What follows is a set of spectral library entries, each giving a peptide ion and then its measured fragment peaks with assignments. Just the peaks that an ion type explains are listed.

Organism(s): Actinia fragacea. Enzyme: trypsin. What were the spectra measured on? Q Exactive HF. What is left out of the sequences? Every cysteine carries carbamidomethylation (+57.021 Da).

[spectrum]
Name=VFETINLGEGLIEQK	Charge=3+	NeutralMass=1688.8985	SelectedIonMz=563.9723
mass/charge, norm. int. (%), annotation
101.07, 10.3, imm(Q)
102.06, 36.2, imm(E)
120.08, 100.0, imm(F)
129.10, 30.5, y1-H2O
130.09, 13.1, y1-NH3
143.12, 69.7, internal-LG-CO
147.11, 29.3, y1
171.11, 36.7, internal-LG
187.07, 19.6, internal-GE
187.14, 31.2, internal-TI-CO
200.14, 13.3, internal-IN-CO
215.14, 25.5, internal-TI
219.15, 74.5, a2
228.13, 18.1, internal-IN
243.13, 12.3, internal-IE
244.09, 11.8, internal-GEG
247.14, 44.3, b2
257.16, 17.5, y2-H2O
258.14, 21.8, y2-NH3
275.17, 30.3, y2
277.12, 12.6, internal-FE
300.15, 9.7, internal-LGE
329.18, 13.5, internal-TIN
376.18, 11.0, b3
386.20, 42.1, y3-H2O
404.21, 30.0, y3
459.22, 18.4, b4-H2O
477.23, 19.2, b4
517.30, 47.4, y4
572.31, 18.5, b5-H2O
590.32, 9.9, b5
630.38, 11.5, y5
687.40, 60.7, y6
704.36, 17.1, b6
816.44, 22.0, y7
817.44, 29.3, b7
873.46, 56.3, y8
Chance of being right: 99%

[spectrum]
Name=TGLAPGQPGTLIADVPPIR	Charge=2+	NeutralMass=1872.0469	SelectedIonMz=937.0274
mass/charge, norm. int. (%), annotation
101.07, 10.7, imm(Q)
155.08, 4.1, internal-PG
159.08, 4.9, b2
169.10, 9.1, internal-AP
175.12, 8.7, y1
197.13, 4.2, internal-VP
215.14, 4.4, internal-TL
272.16, 32.4, b3
283.14, 39.8, internal-PGQ
325.19, 4.9, b4-H2O
343.20, 9.1, b4
354.18, 4.7, internal-APGQ
482.31, 30.8, y4
581.38, 25.6, y5
607.31, 5.4, b7-H2O
624.87, 6.7, y12^2
625.32, 5.1, b7
679.89, 6.4, y13-H2O^2
757.42, 4.5, y15-NH3^2
765.93, 17.8, y15^2
766.43, 18.5, y15^2 13C
880.52, 10.3, y8
993.61, 6.7, y9
1248.73, 100.0, y12
1530.86, 29.8, y15
Chance of being right: 99%

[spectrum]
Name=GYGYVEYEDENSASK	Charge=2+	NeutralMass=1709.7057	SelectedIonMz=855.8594
mass/charge, norm. int. (%), annotation
129.10, 17.5, y1-H2O
136.08, 100.0, imm(Y)
147.11, 19.4, y1
193.10, 67.4, a2
221.09, 46.3, b2
278.11, 47.8, b3
392.21, 15.7, y4
750.32, 18.2, y7
879.36, 29.5, y8
1042.43, 77.0, y9
1153.47, 18.3, y10-H2O
1171.47, 79.9, y10
1270.54, 50.3, y11
Chance of being right: 99%

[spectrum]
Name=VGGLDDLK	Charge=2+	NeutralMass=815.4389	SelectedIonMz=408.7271
mass/charge, norm. int. (%), annotation
129.10, 97.3, a2
130.09, 32.5, y1-NH3
147.11, 60.0, y1
157.10, 19.7, b2
260.20, 69.3, y2
375.22, 23.4, y3
490.25, 12.7, y4
660.35, 19.6, y6
717.37, 100.0, y7
Chance of being right: 99%